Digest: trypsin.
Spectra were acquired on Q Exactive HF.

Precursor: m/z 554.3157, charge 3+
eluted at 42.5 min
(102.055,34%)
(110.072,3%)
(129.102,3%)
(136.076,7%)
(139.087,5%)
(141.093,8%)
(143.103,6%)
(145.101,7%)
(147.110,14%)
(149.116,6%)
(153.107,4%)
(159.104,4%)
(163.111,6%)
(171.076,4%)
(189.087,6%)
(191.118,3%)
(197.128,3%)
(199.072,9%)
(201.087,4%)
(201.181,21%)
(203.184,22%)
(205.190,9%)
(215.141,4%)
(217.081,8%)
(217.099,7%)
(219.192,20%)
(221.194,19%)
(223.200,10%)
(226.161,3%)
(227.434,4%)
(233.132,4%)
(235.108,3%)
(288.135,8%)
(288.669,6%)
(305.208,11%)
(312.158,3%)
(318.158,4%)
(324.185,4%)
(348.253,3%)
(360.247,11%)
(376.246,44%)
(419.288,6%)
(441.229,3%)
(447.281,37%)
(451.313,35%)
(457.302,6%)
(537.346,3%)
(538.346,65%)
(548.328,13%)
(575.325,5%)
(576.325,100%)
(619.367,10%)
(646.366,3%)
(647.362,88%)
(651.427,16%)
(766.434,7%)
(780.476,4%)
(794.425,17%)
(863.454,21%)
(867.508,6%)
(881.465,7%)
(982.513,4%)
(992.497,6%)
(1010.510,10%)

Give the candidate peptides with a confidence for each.
[iTRAQ8plex]-AAEAFSELSK[iTRAQ8plex]
Certainty: 99%

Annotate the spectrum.
imm. E = 102.055, int SE-CO = 189.087, int AE = 201.087, int SE = 217.081, y_1++ = 226.161, intact tag = 305.208, a_1+ = 348.253, b_1+ = 376.246, a_2+ = 419.288, b_2+ = 447.281, y_1+ = 451.313, y_2+ = 538.346, a_3+ = 548.328, b_3+ = 576.325, a_4+ = 619.367, b_4+ = 647.362, y_3+ = 651.427, a_5+ = 766.434, y_4+ = 780.476, b_5+ = 794.425, b_6-H2O+ = 863.454, y_5+ = 867.508, b_6+ = 881.465, a_7+ = 982.513, b_7-H2O+ = 992.497, b_7+ = 1010.510